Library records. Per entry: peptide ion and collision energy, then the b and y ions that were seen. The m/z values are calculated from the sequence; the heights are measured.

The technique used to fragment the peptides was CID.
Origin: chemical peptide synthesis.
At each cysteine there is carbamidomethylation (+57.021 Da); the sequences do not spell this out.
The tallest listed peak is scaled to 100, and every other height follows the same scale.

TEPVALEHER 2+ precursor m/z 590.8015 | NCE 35
231.098 = 3 <b2>
427.219 = 1 <b4>
441.220 = 3 <y3>
475.756 = 100 <y8^2+>
570.263 = 4 <y4>
683.347 = 5 <y5>
740.383 = 1 <b7>
754.384 = 10 <y6>
853.453 = 1 <y7>
950.505 = 13 <y8>

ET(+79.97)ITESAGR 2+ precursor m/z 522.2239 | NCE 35
175.119 = 6 <y1>
195.608 = 3 <y4^2+>
232.140 = 27 <y2>
260.130 = 1 <y5^2+>
303.178 = 26 <y3>
310.654 = 1 <y6^2+>
311.064 = 4 <b2>
367.196 = 3 <y7^2+>
390.210 = 100 <y4>
424.148 = 7 <b3>
457.703 = 7 <y8^2+>
620.300 = 68 <y6>
654.238 = 3 <b5>
733.384 = 10 <y7>
741.270 = 1 <b6>
869.329 = 1 <b8>
914.398 = 1 <y8>

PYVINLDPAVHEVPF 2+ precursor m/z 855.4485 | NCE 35
261.123 = 2 <b2>
263.139 = 21 <y2>
360.192 = 5 <b3>
362.207 = 1 <y3>
473.276 = 3 <b4>
587.319 = 3 <b5>
610.327 = 4 <b11^2+>
628.309 = 6 <y5>
674.848 = 37 <b12^2+>
700.403 = 7 <b6>
724.383 = 59 <b13^2+>
725.390 = 1 <y13^2+>
772.909 = 8 <b14^2+>
798.414 = 2 <y7>
815.430 = 25 <b7>
895.467 = 18 <y8>
983.520 = 1 <b9>
1010.494 = 10 <y9>
1082.588 = 7 <b10>
1123.578 = 4 <y10>
1219.647 = 1 <b11>
1237.621 = 8 <y11>
1348.690 = 4 <b12>
1350.705 = 5 <y12>
1447.758 = 100 <b13>
1449.774 = 7 <y13>

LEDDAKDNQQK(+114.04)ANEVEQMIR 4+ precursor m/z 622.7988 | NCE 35
243.134 = 8 <b2>
288.203 = 2 <y2>
358.161 = 2 <b3>
388.210 = 1 <y6^2+>
419.243 = 4 <y3>
451.199 = 1 <b8^2+>
452.731 = 1 <y7^2+>
467.220 = 1 <b11^3+>
473.188 = 2 <b4>
487.249 = 1 <y11^3+>
490.899 = 2 <b12^3+>
509.753 = 3 <y8^2+>
515.228 = 2 <b9^2+>
528.913 = 2 <b13^3+>
529.935 = 2 <y12^3+>
544.225 = 2 <b5>
545.271 = 3 <y9^2+>
547.302 = 11 <y4>
567.949 = 2 <y13^3+>
571.927 = 5 <b14^3+>
579.257 = 6 <b10^2+>
604.950 = 18 <b15^3+>
606.292 = 4 <y14^3+>
647.964 = 6 <b16^3+>
648.990 = 3 <y15^3+>
666.340 = 3 <y10^2+>
672.320 = 3 <b6>
672.669 = 6 <y16^3+>
676.345 = 19 <y5>
690.651 = 2 <b17^3+>
700.326 = 4 <b11^2+>
711.011 = 6 <y17^3+>
730.370 = 5 <y11^2+>
734.331 = 2 <b18^3+>
735.845 = 4 <b12^2+>
749.354 = 100 <y18^3+>
772.025 = 2 <b19^3+>
775.413 = 7 <y6>
787.347 = 8 <b7>
792.866 = 19 <b13^2+>
794.399 = 2 <y12^2+>
851.420 = 2 <y13^2+>
857.387 = 6 <b14^2+>
904.456 = 2 <y7>
906.922 = 2 <b15^2+>
971.443 = 2 <b16^2+>
1018.499 = 1 <y8>
1035.472 = 1 <b17^2+>
1089.536 = 1 <y9>

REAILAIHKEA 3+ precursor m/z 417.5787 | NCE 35
219.098 = 7 <y2>
242.629 = 22 <y4^2+>
286.151 = 3 <b2>
292.182 = 3 <b5^2+>
299.171 = 33 <y5^2+>
327.700 = 29 <b6^2+>
334.690 = 33 <y6^2+>
347.193 = 28 <y3>
357.188 = 24 <b3>
384.242 = 12 <b7^2+>
391.232 = 28 <y7^2+>
447.774 = 3 <y8^2+>
452.772 = 12 <b8^2+>
470.272 = 84 <b4>
483.293 = 7 <y9^2+>
484.251 = 83 <y4>
516.819 = 31 <b9^2+>
547.814 = 9 <y10^2+>
581.341 = 100 <b10^2+>
583.356 = 62 <b5>
597.336 = 43 <y5>
654.393 = 57 <b6>
668.373 = 33 <y6>
767.477 = 17 <b7>
781.457 = 3 <y7>

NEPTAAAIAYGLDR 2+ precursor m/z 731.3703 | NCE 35
244.093 = 3 <b2>
290.146 = 2 <y2>
341.146 = 2 <b3>
403.230 = 3 <y3>
460.251 = 15 <y4>
513.230 = 3 <b5>
584.267 = 11 <b6>
609.828 = 100 <y12^2+>
623.315 = 18 <y5>
655.305 = 8 <b7>
674.349 = 3 <y13^2+>
694.352 = 23 <y6>
768.389 = 10 <b8>
807.436 = 18 <y7>
839.426 = 8 <b9>
878.473 = 18 <y8>
949.510 = 13 <y9>
1002.489 = 8 <b10>
1020.547 = 5 <y10>
1059.510 = 2 <b11>
1121.595 = 2 <y11>
1172.595 = 2 <b12>
1218.648 = 28 <y12>
1287.622 = 2 <b13>

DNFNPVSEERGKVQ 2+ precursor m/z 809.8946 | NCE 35
230.077 = 3 <b2>
377.146 = 9 <b3>
431.261 = 3 <y4>
491.188 = 10 <b4>
564.804 = 15 <y10^2+>
587.362 = 11 <y5>
588.241 = 5 <b5>
621.826 = 17 <y11^2+>
623.278 = 1 <b11^2+>
687.310 = 25 <b6>
695.360 = 10 <y12^2+>
716.405 = 15 <y6>
736.860 = 100 <b13^2+>
752.381 = 98 <y13^2+>
774.342 = 4 <b7>
845.448 = 11 <y7>
903.384 = 2 <b8>
932.480 = 36 <y8>
1031.548 = 7 <y9>
1032.427 = 5 <b9>
1128.601 = 82 <y10>
1188.528 = 6 <b10>
1242.644 = 12 <y11>
1245.549 = 3 <b11>
1373.644 = 8 <b12>

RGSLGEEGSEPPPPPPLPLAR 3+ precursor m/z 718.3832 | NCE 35
430.771 = 2 <y8^2+>
479.298 = 10 <y9^2+>
527.824 = 10 <y10^2+>
550.254 = 2 <b11^2+>
576.350 = 100 <y11^2+>
598.781 = 5 <b12^2+>
647.307 = 3 <b13^2+>
695.833 = 2 <b14^2+>
763.482 = 2 <y7>
860.535 = 3 <y8>
873.406 = 1 <b9>
957.588 = 4 <y9>
1002.449 = 43 <b10>
1054.641 = 2 <y10>
1099.501 = 3 <b11>
1151.693 = 1 <y11>

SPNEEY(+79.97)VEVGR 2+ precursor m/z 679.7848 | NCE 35
232.140 = 28 <y2>
280.164 = 2 <y5^2+>
299.135 = 8 <b3>
331.209 = 45 <y3>
401.678 = 5 <y6^2+>
428.178 = 21 <b4>
460.251 = 47 <y4>
466.200 = 7 <y7^2+>
530.721 = 15 <y8^2+>
557.220 = 30 <b5>
559.320 = 58 <y5>
587.742 = 71 <y9^2+>
636.269 = 93 <y10^2+>
800.250 = 21 <b6>
802.349 = 95 <y6>
899.318 = 22 <b7>
931.392 = 100 <y7>
1028.361 = 26 <b8>
1060.435 = 21 <y8>
1127.429 = 28 <b9>
1174.478 = 49 <y9>
1184.451 = 7 <b10>